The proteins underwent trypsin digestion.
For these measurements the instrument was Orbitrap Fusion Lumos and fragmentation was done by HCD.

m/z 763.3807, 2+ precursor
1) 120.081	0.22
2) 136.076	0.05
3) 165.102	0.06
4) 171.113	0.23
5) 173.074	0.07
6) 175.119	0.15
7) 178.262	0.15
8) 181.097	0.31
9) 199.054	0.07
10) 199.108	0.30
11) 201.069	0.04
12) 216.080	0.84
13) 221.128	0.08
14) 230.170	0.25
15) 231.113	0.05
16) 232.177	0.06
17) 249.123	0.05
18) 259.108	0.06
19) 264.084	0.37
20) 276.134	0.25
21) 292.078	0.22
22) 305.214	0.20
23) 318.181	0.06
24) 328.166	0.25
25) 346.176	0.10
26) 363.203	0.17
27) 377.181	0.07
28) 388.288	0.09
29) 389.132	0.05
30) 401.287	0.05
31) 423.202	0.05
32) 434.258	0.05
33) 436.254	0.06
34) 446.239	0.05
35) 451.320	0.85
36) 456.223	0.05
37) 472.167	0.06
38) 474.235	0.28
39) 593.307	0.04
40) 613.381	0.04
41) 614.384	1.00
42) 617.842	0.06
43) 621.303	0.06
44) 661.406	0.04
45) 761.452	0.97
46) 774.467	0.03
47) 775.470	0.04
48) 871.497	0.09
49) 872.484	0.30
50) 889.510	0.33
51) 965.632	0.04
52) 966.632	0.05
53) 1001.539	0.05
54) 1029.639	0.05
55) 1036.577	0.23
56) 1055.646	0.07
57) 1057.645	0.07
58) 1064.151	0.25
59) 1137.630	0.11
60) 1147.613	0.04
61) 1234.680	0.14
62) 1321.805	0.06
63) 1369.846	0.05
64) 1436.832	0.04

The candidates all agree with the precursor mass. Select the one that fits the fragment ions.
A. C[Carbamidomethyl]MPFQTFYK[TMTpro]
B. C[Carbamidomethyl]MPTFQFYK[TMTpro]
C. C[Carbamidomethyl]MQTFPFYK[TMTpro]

B fits best. Matched b and y ions: 8 for A, 10 for B and 6 for C.

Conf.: near certain
Peak assignments:
120.081: immonium F
136.076: immonium Y
171.113: internal-PT-CO
181.097: internal-PT-H2O
199.108: internal-PT
221.128: internal-TF-CO
231.113: internal-TF-H2O
249.123: internal-TF
264.084: a2
276.134: internal-FQ
292.078: b2
305.214: whole tag
328.166: internal-PTF-H2O
346.176: internal-PTF
377.181: internal-TFQ
389.132: b3
423.202: internal-FQF
451.320: y1
472.167: b4-H2O
474.235: internal-PTFQ
614.384: y2
617.842: y7++
621.303: internal-PTFQF
761.452: y3
871.497: y4-H2O
872.484: y4-NH3
889.510: y4
1036.577: y5
1137.630: y6
1234.680: y7